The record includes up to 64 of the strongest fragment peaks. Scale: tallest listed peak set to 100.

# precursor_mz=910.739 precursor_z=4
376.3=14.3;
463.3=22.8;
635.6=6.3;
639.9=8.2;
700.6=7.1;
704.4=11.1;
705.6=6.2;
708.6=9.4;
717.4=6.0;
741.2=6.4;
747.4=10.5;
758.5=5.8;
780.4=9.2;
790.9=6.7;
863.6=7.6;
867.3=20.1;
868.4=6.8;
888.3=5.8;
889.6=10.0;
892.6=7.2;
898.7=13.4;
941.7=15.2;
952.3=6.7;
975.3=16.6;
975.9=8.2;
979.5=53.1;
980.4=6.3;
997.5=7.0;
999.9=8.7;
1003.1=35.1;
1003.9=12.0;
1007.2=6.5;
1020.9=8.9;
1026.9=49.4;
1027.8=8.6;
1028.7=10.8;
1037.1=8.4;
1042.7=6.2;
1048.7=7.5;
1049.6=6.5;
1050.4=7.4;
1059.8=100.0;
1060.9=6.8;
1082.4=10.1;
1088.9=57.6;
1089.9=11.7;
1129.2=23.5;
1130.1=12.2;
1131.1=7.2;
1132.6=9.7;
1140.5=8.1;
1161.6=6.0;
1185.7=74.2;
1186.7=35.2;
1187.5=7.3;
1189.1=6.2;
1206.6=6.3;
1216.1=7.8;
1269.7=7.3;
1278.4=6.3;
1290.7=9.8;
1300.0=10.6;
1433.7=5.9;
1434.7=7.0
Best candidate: (tmt)-EVESVTPEHC(nem)IFASNTSALPINQIAAVSK(tmt) picked at isotope +1
Probability: 0.75
Precursor neutral mass: 3638.927 Da (M+1 peak)
Assignments:
* 376.3 = y1
* 463.3 = y2
* 635.6 = y10++
* 704.4 = y5
* 705.6 = y5 iso1
* 863.6 = b12++
* 999.9 = b15++
* 1059.8 = y8
* 1060.9 = y8 iso1
* 1082.4 = b8-H2O
* 1129.2 = b18++
* 1185.7 = b19++
* 1269.7 = y10
* 1290.7 = b21++
* 1433.7 = y24++

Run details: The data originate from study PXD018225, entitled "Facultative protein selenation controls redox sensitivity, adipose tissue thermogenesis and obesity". The specimen is from Mus musculus. Cleaved with trypsin. These are CID spectra acquired on LTQ Orbitrap Velos. Fragment m/z values are accurate only to about 0.5.